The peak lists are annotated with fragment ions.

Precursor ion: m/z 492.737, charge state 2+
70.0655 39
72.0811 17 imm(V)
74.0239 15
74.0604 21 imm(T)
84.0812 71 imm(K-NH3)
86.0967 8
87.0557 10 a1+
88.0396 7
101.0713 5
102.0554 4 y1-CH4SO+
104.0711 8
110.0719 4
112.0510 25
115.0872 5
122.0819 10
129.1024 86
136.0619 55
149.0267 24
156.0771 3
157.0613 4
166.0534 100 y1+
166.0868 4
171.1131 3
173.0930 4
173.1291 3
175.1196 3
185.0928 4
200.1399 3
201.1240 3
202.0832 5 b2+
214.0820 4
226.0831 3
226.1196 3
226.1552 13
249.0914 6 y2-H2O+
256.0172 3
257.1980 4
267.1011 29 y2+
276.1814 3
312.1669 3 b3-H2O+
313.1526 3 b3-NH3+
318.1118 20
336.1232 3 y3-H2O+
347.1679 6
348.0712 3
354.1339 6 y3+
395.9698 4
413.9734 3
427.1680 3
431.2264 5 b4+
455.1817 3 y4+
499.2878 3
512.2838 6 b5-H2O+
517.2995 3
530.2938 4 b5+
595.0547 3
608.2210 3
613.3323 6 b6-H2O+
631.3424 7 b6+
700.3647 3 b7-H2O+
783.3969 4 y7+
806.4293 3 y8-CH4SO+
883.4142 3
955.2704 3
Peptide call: NSKTVTSTM[+15.9949] [almost certain, 99%]
Modifications: oxidation on M9; Molecular formula: C38H69N11O17S; Calculated monoisotopic mass: 983.4594 Da; Cleavages seen: 6 of 8; Protein match: GTP cyclohydrolase 1 (GCH1, P30793); Observed mass: 983.459 Da; Stretches of unproven order: N1-S2, K3-T4

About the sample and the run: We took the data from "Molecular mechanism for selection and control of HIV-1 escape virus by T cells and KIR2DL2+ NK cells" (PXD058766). The study's record names Homo sapiens and Human immunodeficiency virus 1. HLA class I-peptide complexes immunoprecipitated with W6/32 from infected cells, acid-eluted, RP-HPLC pre-fractionated into odd/even pools; nanoLC C18 60 min gradient, Q Exactive HF-X DDA, HCD. The sample: strain: CD4.221-C*12:02; material: B lymphoblastoid cells; treatment: HIV-1 NL4-3 PolV472A infection; genotype: virus Pol V472A mutant; time: 3 days post infection; extract: HLA class I peptides (W6/32 immunoprecipitation); fraction: odd fraction pool. The peptides were analyzed without enzymatic digestion.